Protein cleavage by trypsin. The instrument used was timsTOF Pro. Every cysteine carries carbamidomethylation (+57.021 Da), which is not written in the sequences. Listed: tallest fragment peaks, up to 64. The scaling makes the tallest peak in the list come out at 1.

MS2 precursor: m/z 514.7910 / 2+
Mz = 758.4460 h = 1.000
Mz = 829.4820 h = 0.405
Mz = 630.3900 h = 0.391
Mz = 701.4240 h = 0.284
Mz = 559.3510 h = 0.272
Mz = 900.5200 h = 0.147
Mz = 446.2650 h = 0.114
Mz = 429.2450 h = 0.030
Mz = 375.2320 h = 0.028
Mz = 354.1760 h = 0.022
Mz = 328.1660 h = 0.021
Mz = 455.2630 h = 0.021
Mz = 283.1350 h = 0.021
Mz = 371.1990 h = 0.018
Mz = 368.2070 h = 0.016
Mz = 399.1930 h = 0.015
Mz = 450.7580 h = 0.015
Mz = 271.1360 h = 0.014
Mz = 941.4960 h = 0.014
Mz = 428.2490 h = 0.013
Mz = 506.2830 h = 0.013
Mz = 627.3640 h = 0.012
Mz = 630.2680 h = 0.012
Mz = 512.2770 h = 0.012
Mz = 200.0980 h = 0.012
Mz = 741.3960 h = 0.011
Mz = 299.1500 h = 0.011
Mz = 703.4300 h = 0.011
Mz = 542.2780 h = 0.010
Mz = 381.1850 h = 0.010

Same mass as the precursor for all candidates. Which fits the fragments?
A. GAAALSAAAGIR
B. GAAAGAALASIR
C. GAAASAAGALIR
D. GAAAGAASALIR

B
Matching b and y ions: 6 for A, 13 for B, 6 for C and 11 for D.

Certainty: very strong, 99%
Identified fragments: 200.0980 = b_3, 271.1360 = b_4, 328.1660 = b_5, 371.1990 = a_6, 375.2320 = y_3, 381.1850 = b_6-18, 399.1930 = b_6, 429.2450 = y_4-17, 446.2650 = y_4, 450.7580 = y_10^2+, 506.2830 = prec-17^2+, 559.3510 = y_5, 630.3900 = y_6, 701.4240 = y_7, 741.3960 = b_10, 758.4460 = y_8, 829.4820 = y_9, 900.5200 = y_10